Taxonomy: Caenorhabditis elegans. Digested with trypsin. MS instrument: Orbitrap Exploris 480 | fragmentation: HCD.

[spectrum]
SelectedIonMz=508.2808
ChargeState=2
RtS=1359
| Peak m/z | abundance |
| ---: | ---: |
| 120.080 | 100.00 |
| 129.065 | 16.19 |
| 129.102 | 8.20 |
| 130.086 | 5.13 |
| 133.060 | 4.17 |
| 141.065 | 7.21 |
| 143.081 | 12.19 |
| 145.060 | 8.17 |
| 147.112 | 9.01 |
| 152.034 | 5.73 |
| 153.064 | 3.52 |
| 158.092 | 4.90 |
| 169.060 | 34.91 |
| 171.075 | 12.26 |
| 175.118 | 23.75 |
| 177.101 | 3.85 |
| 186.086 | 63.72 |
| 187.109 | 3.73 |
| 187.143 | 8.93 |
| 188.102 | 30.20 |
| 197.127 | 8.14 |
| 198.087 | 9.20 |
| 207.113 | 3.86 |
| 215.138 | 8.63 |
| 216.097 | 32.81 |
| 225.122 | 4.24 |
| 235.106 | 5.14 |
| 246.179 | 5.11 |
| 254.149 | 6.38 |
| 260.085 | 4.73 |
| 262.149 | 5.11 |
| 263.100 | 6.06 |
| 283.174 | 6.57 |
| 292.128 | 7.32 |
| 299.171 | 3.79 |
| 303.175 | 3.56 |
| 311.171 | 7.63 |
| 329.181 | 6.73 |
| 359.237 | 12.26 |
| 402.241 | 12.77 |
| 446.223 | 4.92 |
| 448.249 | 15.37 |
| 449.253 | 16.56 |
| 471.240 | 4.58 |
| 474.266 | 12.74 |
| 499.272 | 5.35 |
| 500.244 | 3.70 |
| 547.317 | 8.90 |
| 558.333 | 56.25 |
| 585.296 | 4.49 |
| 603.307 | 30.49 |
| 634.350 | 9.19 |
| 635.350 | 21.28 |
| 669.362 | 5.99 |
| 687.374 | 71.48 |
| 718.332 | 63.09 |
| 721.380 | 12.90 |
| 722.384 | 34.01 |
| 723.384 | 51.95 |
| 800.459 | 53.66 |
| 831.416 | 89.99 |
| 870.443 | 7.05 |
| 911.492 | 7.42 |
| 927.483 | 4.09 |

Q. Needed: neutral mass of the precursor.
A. 1014.547 Da, where the mass equals 2 times (m/z − 1.00728).

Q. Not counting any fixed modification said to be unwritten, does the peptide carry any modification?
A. None.

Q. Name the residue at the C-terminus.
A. Arginine, R.

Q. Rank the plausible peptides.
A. NTLEGVVQR
Conf.: 99%

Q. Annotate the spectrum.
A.
| m/z | ion |
|---|---|
| 687.374 | y6 |
| 558.333 | y5 |
| 800.459 | y7 |
| 216.097 | b2 |
| 188.102 | a2 |
| 175.118 | y1 |
| 402.241 | y3 |
| 198.087 | b2-18 |
| 311.171 | b3-18 |
| 329.181 | b3 |
| 669.362 | y6-18 |
| 499.272 | precursor-18^2 |
| 158.092 | y1-17 |
| 303.175 | y2 |

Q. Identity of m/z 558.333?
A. m/z 558.333 is y5: the last 5 residues (GVVQR), charge 1+.

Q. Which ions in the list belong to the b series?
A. b2 and b3.